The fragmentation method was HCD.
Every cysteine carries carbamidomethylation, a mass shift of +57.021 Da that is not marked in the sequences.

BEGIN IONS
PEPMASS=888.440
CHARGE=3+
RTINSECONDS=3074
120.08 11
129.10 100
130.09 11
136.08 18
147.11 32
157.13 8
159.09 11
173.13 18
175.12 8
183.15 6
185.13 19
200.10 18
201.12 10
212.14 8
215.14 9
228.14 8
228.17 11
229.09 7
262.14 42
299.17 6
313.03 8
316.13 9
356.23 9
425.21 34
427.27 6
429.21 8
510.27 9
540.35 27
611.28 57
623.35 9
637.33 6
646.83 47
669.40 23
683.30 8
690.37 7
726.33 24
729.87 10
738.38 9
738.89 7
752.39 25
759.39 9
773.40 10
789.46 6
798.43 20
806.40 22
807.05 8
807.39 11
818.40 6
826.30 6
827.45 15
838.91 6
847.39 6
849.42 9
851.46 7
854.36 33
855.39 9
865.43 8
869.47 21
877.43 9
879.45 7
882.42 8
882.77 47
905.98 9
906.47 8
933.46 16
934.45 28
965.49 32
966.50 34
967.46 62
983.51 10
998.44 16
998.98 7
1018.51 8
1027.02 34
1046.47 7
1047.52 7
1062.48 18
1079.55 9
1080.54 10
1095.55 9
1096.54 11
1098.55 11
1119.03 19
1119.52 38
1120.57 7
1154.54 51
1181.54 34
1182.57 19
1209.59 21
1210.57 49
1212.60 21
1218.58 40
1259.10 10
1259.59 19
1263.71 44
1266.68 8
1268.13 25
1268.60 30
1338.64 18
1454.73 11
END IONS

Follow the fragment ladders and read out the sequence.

With a charge of 3+, the precursor at m/z 888.440 amounts to 2662.298 Da as a neutral molecule.

Reading from the C-terminal end, the y series starts at water plus a proton (19.018):
y1 147.11: +128.09 = K
y2 262.14: +115.03 = D
y3 425.21: +163.07 = Y
y4 611.28: +186.07 = W
y6 854.36: +243.08 = a mass that would fit D + Q, or E + N
y7 967.46: +113.10 = L/I
y8 1095.55: +128.09 = K
y9 1209.59: +114.04 = N
y10 1338.64: +129.05 = E
Between the last y ion and the whole peptide (MH+): 1324.67 = an unassigned stretch

b ladder, read from the N-terminal end, beginning with a proton (1.007):
b2 228.17: +227.16 = a mass that would fit K + V
b3 356.23: +128.06 = Q
b4 427.27: +71.04 = A
b5 540.35: +113.08 = L/I
b6 669.40: +129.05 = E
b7 798.43: +129.03 = E
b8 869.47: +71.04 = A
b9 983.51: +114.04 = N
b11 1212.60: +229.09 = a mass that would fit Q + T
b13 1454.73: +242.13 = a mass that would fit E + L/I, or K + N

b 1212.60 plus y 1338.64 differs from the neutral mass plus two protons by 113.07 = L/I

These singly charged ions give only part of the sequence: (227.16 Da)QALEEAN(229.09 Da)LENKL(243.08 Da)WYDK. Leu and Ile weigh the same, so both are written L.

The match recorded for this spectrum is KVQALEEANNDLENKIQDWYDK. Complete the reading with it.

227.16: KV, 227.163 by calculation
229.09: ND, 229.070 by calculation
243.08: QD, 243.086 by calculation
The peptide's calculated mass is 2662.287 Da.

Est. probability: 0.99
Interpreted peaks: 129.10: y1-H2O | 967.46: y7 | 611.28: y4 | 1154.54: y19^2 | 882.77: parent-NH3^3 | 262.14: y2 | 1218.58: y20^2 | 1119.52: y18^2+i | 966.50: b9-NH3 | 1027.02: b18^2 | 425.21: y3 | 854.36: y6 | 147.11: y1 | 965.49: b9-H2O | 540.35: b5 | 1268.13: y21^2 | 669.40: b6 | 1212.60: b11 | 869.47: b8 | 1209.59: y9 | 798.43: b7 | 185.13: internal AL | 1119.03: y18^2 | 1259.59: y21-NH3^2 | 200.10: internal QA | 1062.48: y17^2 | 136.08: Y immonium | 1338.64: y10 | 130.09: y1-NH3 | 1454.73: b13 | 228.17: b2 | 159.09: W immonium | 1259.10: b21^2 | 1080.54: b10-NH3 | 983.51: b9 | 356.23: b3 | 1095.55: y8 | 1079.55: b10-H2O | 228.14: internal VQ | 882.42: parent-H2O^3 | 157.13: internal AL-CO | 1018.51: b18-NH3^2 | 851.46: b8-H2O | 229.09: internal NN | 427.27: b4 | 299.17: internal VQA